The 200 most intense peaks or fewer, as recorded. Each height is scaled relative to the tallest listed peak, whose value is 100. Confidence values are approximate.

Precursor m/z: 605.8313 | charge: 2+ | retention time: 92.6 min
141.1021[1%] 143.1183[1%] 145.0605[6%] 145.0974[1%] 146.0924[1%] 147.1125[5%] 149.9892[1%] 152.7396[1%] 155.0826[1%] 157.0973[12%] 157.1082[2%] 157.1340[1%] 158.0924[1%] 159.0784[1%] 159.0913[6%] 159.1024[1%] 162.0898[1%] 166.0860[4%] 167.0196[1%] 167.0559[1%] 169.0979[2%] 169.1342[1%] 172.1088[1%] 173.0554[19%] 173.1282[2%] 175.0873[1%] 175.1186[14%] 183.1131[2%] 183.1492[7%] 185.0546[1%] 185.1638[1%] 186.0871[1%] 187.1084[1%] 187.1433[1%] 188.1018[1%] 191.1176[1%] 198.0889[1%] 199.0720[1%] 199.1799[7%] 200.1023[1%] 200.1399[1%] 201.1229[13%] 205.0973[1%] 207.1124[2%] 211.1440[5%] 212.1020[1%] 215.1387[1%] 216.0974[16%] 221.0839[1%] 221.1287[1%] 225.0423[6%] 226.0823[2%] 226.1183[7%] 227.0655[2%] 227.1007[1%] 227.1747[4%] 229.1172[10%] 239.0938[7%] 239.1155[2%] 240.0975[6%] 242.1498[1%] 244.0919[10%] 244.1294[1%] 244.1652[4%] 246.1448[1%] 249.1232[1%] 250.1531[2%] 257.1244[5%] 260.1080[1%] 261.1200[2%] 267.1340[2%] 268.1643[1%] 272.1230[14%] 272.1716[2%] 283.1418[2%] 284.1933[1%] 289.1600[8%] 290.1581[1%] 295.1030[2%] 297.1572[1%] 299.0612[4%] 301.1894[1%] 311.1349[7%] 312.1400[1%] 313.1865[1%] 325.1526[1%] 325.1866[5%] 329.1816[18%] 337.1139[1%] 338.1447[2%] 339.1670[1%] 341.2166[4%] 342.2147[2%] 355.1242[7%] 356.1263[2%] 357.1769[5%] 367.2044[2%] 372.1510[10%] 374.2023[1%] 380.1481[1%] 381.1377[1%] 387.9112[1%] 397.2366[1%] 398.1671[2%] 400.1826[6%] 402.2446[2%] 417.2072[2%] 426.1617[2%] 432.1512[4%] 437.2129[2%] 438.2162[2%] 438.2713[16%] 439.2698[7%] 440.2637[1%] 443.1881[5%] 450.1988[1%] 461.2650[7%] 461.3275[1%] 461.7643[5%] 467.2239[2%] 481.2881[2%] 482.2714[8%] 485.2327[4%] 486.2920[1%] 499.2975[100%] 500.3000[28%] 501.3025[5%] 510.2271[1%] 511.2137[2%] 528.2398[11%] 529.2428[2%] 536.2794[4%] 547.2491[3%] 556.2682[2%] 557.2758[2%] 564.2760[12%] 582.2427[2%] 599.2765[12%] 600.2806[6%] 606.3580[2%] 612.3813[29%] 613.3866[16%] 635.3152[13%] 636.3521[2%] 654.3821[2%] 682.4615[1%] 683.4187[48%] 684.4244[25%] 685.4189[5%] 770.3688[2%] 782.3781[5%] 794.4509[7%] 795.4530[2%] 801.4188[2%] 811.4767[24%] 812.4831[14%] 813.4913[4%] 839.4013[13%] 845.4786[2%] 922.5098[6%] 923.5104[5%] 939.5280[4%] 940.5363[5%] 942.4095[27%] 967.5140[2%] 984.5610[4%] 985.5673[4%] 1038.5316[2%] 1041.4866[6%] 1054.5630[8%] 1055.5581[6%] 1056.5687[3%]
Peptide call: [+43.0058]-LDQQALPLGGR
Estimated confidence: very likely, 85%
Other contenders: anything else (long shot, 15%)
Molecular formula: C51H87N17O17
Calculated monoisotopic mass: 1209.6466 Da
Precursor mass error: +1.2 ppm
Bonds covered: 9 of 10
Source protein: RNA-binding protein 10 (Rbm10, P70501)
Organism: Rattus norvegicus
Order not shown by the fragments: none
Ions assigned:
157.0973	b1
157.1082	y1-H2O
158.0924	y1-NH3
172.1088	internal QA-CO
175.1186	y1
183.1492	internal LP-CO
200.1023	internal QA
211.1440	internal LP
216.0974	internal DQ-CO
244.0919	internal DQ
244.1294	a2
250.1531	y5²⁺
257.1244	internal QQ
268.1643	internal PLG
272.1230	b2
289.1600	y3
313.1865	internal QAL
325.1866	internal PLGG
342.2147	y7²⁺
372.1510	internal DQQ
400.1826	b3
402.2446	y4
443.1881	internal DQQA
482.2714	y5-NH3
499.2975	y5
500.3000	y5 M+1
501.3025	y5 M+2
510.2271	b4-H2O
511.2137	b4-NH3
528.2398	b4
529.2428	b4 M+1
599.2765	b5
600.2806	b5 M+1
612.3813	y6
613.3866	y6 M+1
683.4187	y7
684.4244	y7 M+1
794.4509	y8-NH3
795.4530	y8-NH3 M+1
811.4767	y8
812.4831	y8 M+1
813.4913	y8 M+2
939.5280	y9
940.5363	y9 M+1
1054.5630	y10
1055.5581	y10 M+1
1056.5687	y10 M+2

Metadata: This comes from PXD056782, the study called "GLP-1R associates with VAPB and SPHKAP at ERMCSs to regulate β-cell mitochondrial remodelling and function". The sample analysed here came from Rattus norvegicus. Experimental condition: material: beta cell line (insulinoma cells); extract: anti-FLAG co-immunoprecipitate, on-bead tryptic digest. Proteins were cut into peptides with trypsin. Fragmentation: HCD; instrument: Q Exactive.